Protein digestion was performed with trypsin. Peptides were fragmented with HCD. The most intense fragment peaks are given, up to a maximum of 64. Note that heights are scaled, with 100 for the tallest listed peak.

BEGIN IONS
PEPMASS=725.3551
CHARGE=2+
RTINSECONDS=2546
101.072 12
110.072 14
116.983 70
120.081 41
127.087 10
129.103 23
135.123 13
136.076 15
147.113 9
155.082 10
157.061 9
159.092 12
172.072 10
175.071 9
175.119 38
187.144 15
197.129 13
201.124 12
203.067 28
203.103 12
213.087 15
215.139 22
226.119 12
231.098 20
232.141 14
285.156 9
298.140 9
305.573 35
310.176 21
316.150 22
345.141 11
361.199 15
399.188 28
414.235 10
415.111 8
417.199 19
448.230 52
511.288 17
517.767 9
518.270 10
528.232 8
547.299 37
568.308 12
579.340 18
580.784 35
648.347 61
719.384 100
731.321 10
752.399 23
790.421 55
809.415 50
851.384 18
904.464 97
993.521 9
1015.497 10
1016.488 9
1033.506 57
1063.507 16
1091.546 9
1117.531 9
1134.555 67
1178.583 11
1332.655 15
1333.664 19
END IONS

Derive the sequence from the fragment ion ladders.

The precursor, m/z 725.3551 with charge state 2+, has neutral mass 1448.696 Da.

From the C-terminus, the y series, with water plus one proton (19.018) as its origin:
y1 175.119: +156.101 = R
y2 361.199: +186.080 = W
y3 448.230: +87.031 = S
y4 547.299: +99.069 = V
y5 648.347: +101.048 = T
y6 719.384: +71.037 = A
y7 790.421: +71.037 = A
y8 904.464: +114.043 = N
y9 1033.506: +129.042 = E
y10 1134.555: +101.049 = T
Final y -> MH+: 315.15 = an unresolved gap

b series | from N-terminus | start H+ (1.007):
b2 203.067: +202.060 = a mass that would fit A + M, or D + S
b3 316.150: +113.083 = L/I
b4 417.199: +101.049 = T
b 731.321: +314.122 = a mass that would fit Q + W

Combined: <gap 202.060>LTENAATVSWR. These steps give only the mass of each gap. Any L could be I.

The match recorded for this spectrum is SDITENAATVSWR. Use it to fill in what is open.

SD accounts for the 202.060 gap (calc. 202.059).
Its calculated mass is 1448.690 Da, and the precursor gives 1448.696.

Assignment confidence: near certain
Fragment assignments: 175.119 y1; 361.199 y2; 448.230 y3; 547.299 y4; 648.347 y5; 719.384 y6; 790.421 y7; 904.464 y8; 1033.506 y9; 1134.555 y10; 203.067 b2; 316.150 b3; 417.199 b4; 731.321 b7; 1015.497 y9-H2O; 1016.488 y9-NH3; 1117.531 y10-NH3; 298.140 b3-H2O; 399.188 b4-H2O; 528.232 b5-H2O; 175.071 a2; 187.144 internal IT-CO; 197.129 internal IT-H2O; 201.124 internal TV; 203.103 internal TE-CO; 213.087 internal TE-H2O; 215.139 internal IT; 231.098 internal TE; 345.141 internal TEN; 159.092 imm. W